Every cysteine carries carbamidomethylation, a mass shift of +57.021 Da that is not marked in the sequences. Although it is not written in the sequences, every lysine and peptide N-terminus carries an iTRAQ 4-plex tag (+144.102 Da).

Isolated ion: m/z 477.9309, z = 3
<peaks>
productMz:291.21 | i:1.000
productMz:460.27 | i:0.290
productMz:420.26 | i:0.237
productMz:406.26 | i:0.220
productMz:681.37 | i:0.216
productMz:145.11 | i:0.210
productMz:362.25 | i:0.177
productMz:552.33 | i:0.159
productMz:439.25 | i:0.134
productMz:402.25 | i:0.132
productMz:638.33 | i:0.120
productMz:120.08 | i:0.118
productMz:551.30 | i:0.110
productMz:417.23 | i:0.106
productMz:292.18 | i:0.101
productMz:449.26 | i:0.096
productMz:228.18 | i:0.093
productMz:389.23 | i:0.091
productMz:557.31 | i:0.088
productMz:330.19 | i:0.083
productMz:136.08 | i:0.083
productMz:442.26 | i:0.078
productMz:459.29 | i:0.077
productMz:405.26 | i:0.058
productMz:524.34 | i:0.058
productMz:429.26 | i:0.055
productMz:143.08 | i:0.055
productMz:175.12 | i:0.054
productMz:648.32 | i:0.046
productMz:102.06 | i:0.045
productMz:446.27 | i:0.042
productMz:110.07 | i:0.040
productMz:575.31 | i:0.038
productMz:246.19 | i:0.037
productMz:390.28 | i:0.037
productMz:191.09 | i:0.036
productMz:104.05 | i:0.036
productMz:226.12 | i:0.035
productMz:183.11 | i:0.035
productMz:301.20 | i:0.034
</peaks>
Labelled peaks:
* 291.21 = y1 +K
* 420.26 = y2 +E
* 551.30 = y3 +M
* 638.33 = y4 +S
* 292.18 = b1 +F
* 439.25 = b2 +F
* 552.33 = b3 +L
* 681.37 = b4 +E
* 402.25 = y2-18
* 524.34 = a3
* 102.06 = immonium E
* 104.05 = immonium M
* 120.08 = immonium F
* 145.11 = tag ion
Candidate: FFLELSMEK (99%)
Modifications: only the fixed ones | Elemental formula: C62[13C]6H106N12[15N]2O17S | Precursor error: -1.0 ppm | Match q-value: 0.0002 | Source protein: Nuclear pore membrane glycoprotein 210-like (Nup210l, Q9D2F7) | Taxon: Mus musculus | Precursor neutral mass: 1430.771 Da

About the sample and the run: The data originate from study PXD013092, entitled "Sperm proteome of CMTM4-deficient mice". The sample material stems from Mus musculus. Sample conditions: material: sperm; itraq mix: Cmtm4 knockout and wild type. Cleavage enzyme: trypsin. Instrument: Q Exactive.